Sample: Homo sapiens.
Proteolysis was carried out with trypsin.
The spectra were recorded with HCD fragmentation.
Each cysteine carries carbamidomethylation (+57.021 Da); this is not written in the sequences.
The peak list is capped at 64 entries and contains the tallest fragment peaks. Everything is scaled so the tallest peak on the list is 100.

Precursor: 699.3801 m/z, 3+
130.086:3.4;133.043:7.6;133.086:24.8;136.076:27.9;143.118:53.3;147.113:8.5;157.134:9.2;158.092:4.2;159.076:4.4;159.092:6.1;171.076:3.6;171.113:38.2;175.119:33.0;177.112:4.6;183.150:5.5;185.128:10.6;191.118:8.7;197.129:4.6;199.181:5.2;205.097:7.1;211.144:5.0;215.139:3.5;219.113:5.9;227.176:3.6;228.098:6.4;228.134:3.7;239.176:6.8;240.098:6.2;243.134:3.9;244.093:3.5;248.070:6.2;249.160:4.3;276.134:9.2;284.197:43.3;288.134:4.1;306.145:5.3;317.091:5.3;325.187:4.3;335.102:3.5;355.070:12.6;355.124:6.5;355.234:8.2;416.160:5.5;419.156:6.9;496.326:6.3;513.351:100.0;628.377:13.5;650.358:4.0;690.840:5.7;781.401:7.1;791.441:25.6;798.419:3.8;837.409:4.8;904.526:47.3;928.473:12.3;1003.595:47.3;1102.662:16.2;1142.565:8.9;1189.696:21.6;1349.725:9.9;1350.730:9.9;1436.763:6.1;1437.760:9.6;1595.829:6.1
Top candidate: GLLAFGTSCSVVLYDPLKR
Posterior probability: 0.99
PTMs: only the fixed ones; Share of listed intensity explained: 77%; Protein: Elongator complex protein 2 (ELP2, Q6IA86); Protein positions: 30-48; Neutral mass: 2095.118 Da
Labelled peaks:
mz,ion
175.119,y1
513.351,y4
628.377,y5
791.441,y6
904.526,y7
1003.595,y8
1102.662,y9
1189.696,y10
1349.725,y11
1436.763,y12
171.113,b2
284.197,b3
355.234,b4
158.092,y1-NH3
496.326,y4-NH3
143.118,a2
157.134,internal LA-CO
159.076,internal GT
183.150,internal PL-CO
185.128,internal LA
191.118,internal AF-CO
199.181,internal LL-CO
205.097,internal FG
211.144,internal PL
219.113,internal AF
227.176,internal LL
248.070,internal SC
276.134,internal AFG
288.134,internal FGT-H2O
306.145,internal FGT
317.091,internal SCS-H2O
335.102,internal SCS
133.043,imm. C(cam)
136.076,imm. Y
1350.730,y11 13C
1437.760,y12 13C
Probably mixed in: QQDVFMFLTNR (2+, m/z 699.85): y5 650.358, y6 781.401, y7 928.473, y9 1142.565